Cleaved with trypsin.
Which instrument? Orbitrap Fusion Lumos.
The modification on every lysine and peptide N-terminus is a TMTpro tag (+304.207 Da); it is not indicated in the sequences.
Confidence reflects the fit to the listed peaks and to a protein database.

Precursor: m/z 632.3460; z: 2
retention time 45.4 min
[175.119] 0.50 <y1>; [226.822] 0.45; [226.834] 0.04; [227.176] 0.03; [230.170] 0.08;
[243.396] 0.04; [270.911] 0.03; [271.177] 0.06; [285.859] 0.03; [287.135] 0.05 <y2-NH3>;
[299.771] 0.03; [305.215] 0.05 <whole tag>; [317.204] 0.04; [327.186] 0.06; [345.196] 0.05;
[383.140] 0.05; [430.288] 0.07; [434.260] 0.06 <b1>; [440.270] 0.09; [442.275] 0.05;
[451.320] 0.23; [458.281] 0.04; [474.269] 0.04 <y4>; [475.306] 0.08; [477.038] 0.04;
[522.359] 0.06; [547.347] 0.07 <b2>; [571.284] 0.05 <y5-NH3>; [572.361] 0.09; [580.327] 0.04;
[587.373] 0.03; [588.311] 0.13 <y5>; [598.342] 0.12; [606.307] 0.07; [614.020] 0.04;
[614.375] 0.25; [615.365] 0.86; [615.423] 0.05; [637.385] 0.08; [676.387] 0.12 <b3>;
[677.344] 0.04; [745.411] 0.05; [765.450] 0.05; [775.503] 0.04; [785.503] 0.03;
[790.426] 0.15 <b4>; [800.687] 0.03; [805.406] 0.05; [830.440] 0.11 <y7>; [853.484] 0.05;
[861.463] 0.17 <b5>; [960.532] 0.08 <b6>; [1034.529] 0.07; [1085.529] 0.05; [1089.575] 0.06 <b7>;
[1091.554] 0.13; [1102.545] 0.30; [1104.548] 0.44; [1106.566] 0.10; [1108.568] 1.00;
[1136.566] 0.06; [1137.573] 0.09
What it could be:
  ELENAVER (confidence 99%)
Elemental formula: C47[13C]7H91N13[15N]2O19; Calculated monoisotopic mass: 1262.6791 Da; Precursor mass error: -1.3 ppm; Matched intensity: 22%; Bonds covered: 7 of 7; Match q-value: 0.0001; Precursor neutral mass: 1262.677 Da; Residues whose order the peaks leave open: none